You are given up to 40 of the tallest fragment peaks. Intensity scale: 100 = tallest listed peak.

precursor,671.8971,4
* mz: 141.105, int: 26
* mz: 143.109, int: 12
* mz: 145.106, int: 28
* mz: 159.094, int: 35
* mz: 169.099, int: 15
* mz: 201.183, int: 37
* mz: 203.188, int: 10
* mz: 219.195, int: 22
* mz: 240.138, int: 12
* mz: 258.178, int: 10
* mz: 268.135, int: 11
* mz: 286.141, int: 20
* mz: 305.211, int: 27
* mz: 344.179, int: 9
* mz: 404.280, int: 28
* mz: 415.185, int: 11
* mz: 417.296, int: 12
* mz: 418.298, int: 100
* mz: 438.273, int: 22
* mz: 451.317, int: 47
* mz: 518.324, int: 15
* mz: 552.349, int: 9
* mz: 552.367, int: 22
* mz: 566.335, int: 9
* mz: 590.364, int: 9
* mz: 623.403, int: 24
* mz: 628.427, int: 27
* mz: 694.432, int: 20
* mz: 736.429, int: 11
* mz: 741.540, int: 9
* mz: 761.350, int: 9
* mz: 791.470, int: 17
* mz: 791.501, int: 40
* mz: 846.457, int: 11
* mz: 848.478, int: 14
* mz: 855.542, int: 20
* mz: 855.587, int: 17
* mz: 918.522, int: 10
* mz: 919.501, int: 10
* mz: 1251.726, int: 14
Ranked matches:
  (+304.21)-IPIINPSTELIIGDIPAATK(+304.21) (90%)
Mods: an iTRAQ 8-plex tag on the N-terminus and an iTRAQ 8-plex tag on K20; Formula: C109[13C]14H210N28[15N]2O35; Error: -14.6 ppm; Backbone bonds with an ion: 7 of 19; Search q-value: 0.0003; Observed mass: 2683.559 Da
Peak annotations:
m/z 286.141: PST internal
m/z 305.211: intact tag
m/z 344.179: TEL internal
m/z 415.185: PSTE internal
m/z 418.298: b1
m/z 438.273: PIIN internal
m/z 451.317: y1
m/z 552.367: y2
m/z 623.403: y3
m/z 628.427: b3
m/z 694.432: y4
m/z 791.501: y5
m/z 1251.726: b9-H2O

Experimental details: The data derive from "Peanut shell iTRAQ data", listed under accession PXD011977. Organism of origin: Arachis hypogaea. The sample: run type: fraction series; material: shell; extract: high-pH reversed-phase peptide fraction; itraq channels: mixed treatment conditions. The digest was prepared with trypsin. Spectra from TripleTOF 5600.